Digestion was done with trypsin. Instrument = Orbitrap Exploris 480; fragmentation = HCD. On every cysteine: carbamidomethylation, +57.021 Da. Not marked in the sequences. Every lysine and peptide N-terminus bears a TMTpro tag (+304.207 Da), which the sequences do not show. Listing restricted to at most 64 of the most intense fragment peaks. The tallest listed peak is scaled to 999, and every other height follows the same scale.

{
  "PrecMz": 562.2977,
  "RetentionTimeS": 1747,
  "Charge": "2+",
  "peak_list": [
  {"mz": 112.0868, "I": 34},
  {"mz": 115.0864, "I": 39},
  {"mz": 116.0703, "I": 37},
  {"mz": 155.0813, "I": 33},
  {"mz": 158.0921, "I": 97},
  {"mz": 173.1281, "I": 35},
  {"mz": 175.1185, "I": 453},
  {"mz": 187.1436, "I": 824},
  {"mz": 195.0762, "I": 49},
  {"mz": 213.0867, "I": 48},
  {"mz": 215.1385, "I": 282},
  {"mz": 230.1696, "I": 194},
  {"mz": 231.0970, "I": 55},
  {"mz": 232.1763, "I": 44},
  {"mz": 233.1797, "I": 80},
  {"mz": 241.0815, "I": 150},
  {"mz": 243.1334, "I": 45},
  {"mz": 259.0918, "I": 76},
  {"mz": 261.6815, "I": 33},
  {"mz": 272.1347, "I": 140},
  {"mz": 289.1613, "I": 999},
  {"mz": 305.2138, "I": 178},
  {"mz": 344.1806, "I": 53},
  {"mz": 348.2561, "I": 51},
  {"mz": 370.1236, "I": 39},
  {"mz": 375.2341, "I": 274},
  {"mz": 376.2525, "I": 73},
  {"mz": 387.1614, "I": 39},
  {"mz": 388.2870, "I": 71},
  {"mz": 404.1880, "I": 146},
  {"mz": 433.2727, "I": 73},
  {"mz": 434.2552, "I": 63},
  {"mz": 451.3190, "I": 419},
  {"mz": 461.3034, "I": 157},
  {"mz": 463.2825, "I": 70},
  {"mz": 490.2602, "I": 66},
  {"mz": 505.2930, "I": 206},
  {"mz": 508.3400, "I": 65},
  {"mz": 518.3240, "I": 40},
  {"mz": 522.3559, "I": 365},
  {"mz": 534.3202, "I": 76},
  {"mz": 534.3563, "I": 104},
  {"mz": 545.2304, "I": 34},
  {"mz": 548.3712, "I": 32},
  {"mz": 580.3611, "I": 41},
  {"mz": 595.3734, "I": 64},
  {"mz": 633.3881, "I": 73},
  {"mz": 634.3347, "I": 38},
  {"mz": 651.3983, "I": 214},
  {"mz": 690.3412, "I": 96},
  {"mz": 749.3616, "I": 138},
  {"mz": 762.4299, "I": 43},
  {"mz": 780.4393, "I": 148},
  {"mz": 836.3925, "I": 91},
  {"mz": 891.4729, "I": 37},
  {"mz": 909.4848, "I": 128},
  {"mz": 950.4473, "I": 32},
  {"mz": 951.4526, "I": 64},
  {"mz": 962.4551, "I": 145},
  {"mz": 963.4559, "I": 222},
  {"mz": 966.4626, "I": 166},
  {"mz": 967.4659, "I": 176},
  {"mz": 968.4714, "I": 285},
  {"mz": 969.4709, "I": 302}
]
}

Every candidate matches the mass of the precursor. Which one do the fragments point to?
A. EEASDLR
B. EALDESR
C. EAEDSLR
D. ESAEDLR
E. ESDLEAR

Result: C, EAEDSLR. For the b and y ions, the match counts are 6 for A, 4 for B, 9 for C, 4 for D and 3 for E.

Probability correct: 99%
Fragment annotation:
  112.0868 immonium R-NH3
  158.0921 y1-NH3
  175.1185 y1
  305.2138 cleaved tag
  375.2341 y3
  434.2552 b1
  490.2602 y4
  505.2930 b2
  634.3347 b3
  690.3412 y6
  749.3616 b4
  836.3925 b5